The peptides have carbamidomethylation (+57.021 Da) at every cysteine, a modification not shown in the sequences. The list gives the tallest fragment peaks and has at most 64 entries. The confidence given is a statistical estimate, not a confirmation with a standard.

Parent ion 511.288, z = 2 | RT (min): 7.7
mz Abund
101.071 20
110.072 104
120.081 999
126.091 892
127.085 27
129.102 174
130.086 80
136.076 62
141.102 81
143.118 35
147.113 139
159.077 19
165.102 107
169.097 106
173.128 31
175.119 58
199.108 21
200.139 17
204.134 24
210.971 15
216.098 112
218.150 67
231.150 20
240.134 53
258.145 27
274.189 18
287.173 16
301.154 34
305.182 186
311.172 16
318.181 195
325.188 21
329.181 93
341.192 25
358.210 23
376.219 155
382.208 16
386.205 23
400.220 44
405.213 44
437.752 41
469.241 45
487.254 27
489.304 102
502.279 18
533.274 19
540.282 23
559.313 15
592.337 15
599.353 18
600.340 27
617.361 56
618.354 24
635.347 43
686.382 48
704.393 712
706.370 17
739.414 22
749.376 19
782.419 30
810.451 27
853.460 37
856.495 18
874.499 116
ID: FK[Acetyl]SQLASAK (prob. 99%)
PTMs: acetylation on K2
Formula: C46H76N12O14
Theoretical neutral mass: 1020.5604 Da
Intensity explained: 81%
Bonds covered: 8 of 8
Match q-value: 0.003
Neutral mass: 1020.561 Da
Stretches of unproven order: none
Fragment ions:
101.071: imm Q
120.081: imm F
126.091: imm K(ac)-NH3
129.102: y1-H2O
130.086: y1-NH3
143.118: imm K(ac)
147.113: y1
159.077: int(AS)
200.139: y2-H2O
216.098: int(SQ)
218.150: y2
240.134: int(K[Acetyl]S-H2O)
258.145: int(K[Acetyl]S)
287.173: y3-H2O
301.154: b2-NH3
305.182: y3
311.172: int(SQL-H2O)
318.181: b2
329.181: int(SQL)
358.210: y4-H2O
376.219: y4
386.205: int(K[Acetyl]SQ)
400.220: int(SQLA)
405.213: b3
437.752: y8 2+
489.304: y5
502.279: prec-H2O 2+
533.274: b4
599.353: y6-H2O
600.340: y6-NH3
617.361: y6
686.382: y7-H2O
704.393: y7
856.495: y8-H2O
874.499: y8

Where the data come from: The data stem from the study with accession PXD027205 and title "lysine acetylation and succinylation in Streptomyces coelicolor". This one is from Streptomyces coelicolor. Mycelium from TSB with 50 mM glucose was lysed in urea buffer with deacetylase inhibitors, TCA-precipitated and trypsin-digested. Acetyl- or succinyl-lysine peptides were enriched with antibody beads and run by nanoLC-MS/MS, data-dependent top 20, on a Q Exactive Orbitrap. Conditions of this sample: strain: M145; material: mycelium cells; medium: TSB with 50 mM glucose; time: log phase, 2 days. Protein digestion was performed with trypsin. The measurements used Q Exactive HF-X as the mass spectrometer and HCD for fragmentation.